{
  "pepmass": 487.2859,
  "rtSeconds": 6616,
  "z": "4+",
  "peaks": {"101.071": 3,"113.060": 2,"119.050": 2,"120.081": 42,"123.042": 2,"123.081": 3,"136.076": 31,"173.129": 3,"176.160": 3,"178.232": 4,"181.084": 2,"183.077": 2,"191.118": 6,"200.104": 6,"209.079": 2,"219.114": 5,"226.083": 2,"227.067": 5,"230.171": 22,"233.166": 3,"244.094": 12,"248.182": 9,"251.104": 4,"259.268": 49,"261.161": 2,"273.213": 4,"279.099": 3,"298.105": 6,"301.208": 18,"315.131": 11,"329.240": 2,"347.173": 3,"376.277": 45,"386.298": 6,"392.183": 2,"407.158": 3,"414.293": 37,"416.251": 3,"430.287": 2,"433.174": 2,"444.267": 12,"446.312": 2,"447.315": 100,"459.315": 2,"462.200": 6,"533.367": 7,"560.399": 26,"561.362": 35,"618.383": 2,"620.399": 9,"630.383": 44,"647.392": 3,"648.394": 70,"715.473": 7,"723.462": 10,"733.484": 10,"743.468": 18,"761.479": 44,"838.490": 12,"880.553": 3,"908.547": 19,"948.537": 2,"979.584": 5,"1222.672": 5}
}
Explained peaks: 376.277 y1 +K[TMT6plex] | 447.315 y2 +A | 560.399 y3 +L | 723.462 y4 +Y | 838.490 y5 +D | 301.208 b1 +[TMT6plex]-A | 414.293 b2 +L | 561.362 b3 +F | 648.394 b4 +S | 761.479 b5 +I | 908.547 b6 +F | 979.584 b7 +A | 1222.672 b9 +QD | 430.287 y2-NH3 | 948.537 y6-H2O | 630.383 b4-H2O | 743.468 b5-H2O | 273.213 a1 | 386.298 a2 | 533.367 a3 | 620.399 a4 | 733.484 a5 | 880.553 a6 | 191.118 int FA-CO | 200.104 int AQ | 219.114 int FA | 233.166 int LF-CO | 244.094 int QD | 251.104 int DY-CO | 261.161 int LF | 279.099 int DY | 315.131 int AQD | 347.173 int FAQ | 392.183 int DYL | 407.158 int QDY | 462.200 int FAQD | 101.071 imm Q | 120.081 imm F | 136.076 imm Y | 230.171 intact tag
Hits:
* [TMT6plex]-ALFSIFAQDYLAK[TMT6plex] selected as M+1 (prob. 99%)
Elemental formula: C88[13C]8H147N17[15N]2O23; Theoretical neutral mass: 1944.1126 Da; Explained intensity: 84%; Backbone bonds with an ion: 12 of 12; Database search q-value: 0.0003; Source protein: Spore coat protein I (cotI, O34656); Residues: 81-93; Taxon: Bacillus subtilis; Observed mass: 1945.114 Da (M+1 peak); Residues the ladder does not order: none

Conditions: Organism: Bacillus subtilis PY79. Sample conditions: strain: PY79; material: mature spores; extract: high pH reversed-phase peptide fraction; fraction: 8. Digestion of the proteins employed trypsin. Measured on Orbitrap Fusion.